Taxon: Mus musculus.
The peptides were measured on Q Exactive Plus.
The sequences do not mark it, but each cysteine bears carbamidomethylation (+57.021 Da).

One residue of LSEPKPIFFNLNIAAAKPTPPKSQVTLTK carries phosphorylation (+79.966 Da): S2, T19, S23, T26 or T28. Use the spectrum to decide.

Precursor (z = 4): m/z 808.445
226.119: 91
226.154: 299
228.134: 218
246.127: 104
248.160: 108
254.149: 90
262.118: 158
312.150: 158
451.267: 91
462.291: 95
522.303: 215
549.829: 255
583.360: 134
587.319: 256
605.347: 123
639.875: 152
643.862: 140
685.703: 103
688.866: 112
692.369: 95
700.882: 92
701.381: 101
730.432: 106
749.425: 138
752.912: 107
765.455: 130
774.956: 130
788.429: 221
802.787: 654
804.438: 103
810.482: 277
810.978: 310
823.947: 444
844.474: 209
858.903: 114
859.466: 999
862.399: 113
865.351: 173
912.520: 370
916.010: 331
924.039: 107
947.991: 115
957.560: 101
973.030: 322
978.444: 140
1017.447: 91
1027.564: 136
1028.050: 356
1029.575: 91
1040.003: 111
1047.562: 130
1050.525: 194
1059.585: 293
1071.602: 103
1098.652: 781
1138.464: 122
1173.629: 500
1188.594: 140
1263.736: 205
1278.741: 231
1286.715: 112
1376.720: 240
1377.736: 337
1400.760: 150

The site turns out to be T19: LSEPKPIFFNLNIAAAKPT(+79.97)PPKSQVTLTK. Fits T19, not S23: y10(2+) at 549.829 and y10 at 1098.652. Ion evidence (y4 at 462.291, y10(2+) at 549.829 and y10 at 1098.652) fits T19, not T26. T19, not T28, is consistent with y2 at 248.160, y10(2+) at 549.829 and y10 at 1098.652.

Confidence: 99%
Peaks accounted for:
m/z 859.47: y16(2+)
m/z 1098.65: y10
m/z 1173.63: b10
m/z 823.95: y15(2+)
m/z 912.52: b8
m/z 1377.74: y12 13C
m/z 916.01: y17(2+)
m/z 973.03: y18(2+)
m/z 810.98: y16-H3PO4(2+) 13C
m/z 226.15: int. PK
m/z 1059.59: b9
m/z 810.48: y16-H3PO4(2+)
m/z 587.32: b10(2+)
m/z 549.83: y10(2+)
m/z 1376.72: y12
m/z 1278.74: y12-H3PO4
m/z 788.43: y14(2+)
m/z 228.13: int. NL
m/z 262.12: int. FN
m/z 639.88: y12-H3PO4(2+)
m/z 1400.76: b12
m/z 643.86: b11(2+)
m/z 583.36: int. PKPIF
m/z 765.46: b7
m/z 774.96: y15-H3PO4(2+)
m/z 688.87: y12(2+)
m/z 1286.72: b11
m/z 248.16: y2
m/z 752.91: y13(2+)
m/z 924.04: y18-H3PO4(2+)
m/z 730.43: int. PKPIFF
m/z 701.38: b12(2+) 13C
m/z 462.29: y4
m/z 692.37: b12-NH3(2+)
m/z 700.88: b12(2+)
m/z 1029.58: y19(2+)